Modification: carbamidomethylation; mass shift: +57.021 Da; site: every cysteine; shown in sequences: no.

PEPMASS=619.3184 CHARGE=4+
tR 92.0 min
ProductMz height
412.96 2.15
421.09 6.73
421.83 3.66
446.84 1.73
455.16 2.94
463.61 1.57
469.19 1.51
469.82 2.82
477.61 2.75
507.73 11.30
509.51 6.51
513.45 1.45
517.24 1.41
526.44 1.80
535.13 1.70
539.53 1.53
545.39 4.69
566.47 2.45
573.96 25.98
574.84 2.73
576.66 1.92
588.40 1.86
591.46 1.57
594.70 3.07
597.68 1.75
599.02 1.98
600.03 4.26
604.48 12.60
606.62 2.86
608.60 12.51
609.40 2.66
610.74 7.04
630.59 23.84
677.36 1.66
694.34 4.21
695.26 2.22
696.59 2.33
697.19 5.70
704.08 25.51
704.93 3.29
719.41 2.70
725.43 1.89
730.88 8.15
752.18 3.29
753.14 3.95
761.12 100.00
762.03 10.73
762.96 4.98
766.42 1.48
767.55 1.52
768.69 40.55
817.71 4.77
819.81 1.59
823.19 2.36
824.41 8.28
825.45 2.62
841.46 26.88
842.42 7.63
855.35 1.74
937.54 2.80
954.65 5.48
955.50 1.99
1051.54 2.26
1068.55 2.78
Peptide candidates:
1. [Carbamyl]-QITHGNFINFLESENREVRK (0.80)
2. other (0.20)
Precursor neutral mass: 2473.244 Da
Fragment matches: y9^2 = 573.96; y10^2 = 630.59; y11^2 = 704.08; y12^2 = 761.12; y12^3 = 507.73; y13^2 = 817.71; y18^3 = 730.88; y19^3 = 768.69; b6 = 694.34; b7 = 841.46; b8 = 954.65; b9 = 1068.55; b10^2 = 608.60; b7-NH3 = 824.41; b8-NH3 = 937.54; b9-NH3 = 1051.54; b6 M+1 = 695.26; b7-NH3 M+1 = 825.45; b7 M+1 = 842.42; b8 M+1 = 955.50

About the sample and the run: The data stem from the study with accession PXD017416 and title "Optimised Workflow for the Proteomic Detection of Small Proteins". Sample species: Bacillus subtilis subsp. subtilis str. 168. Conditions of this sample: strain: 168 trp+; material: cells; extract: Lys-C digest; method: LTQ Orbitrap Elite, CID. MS2 fragmentation method: CID. Low-resolution MS/MS; allow 0.5 m/z on fragment masses.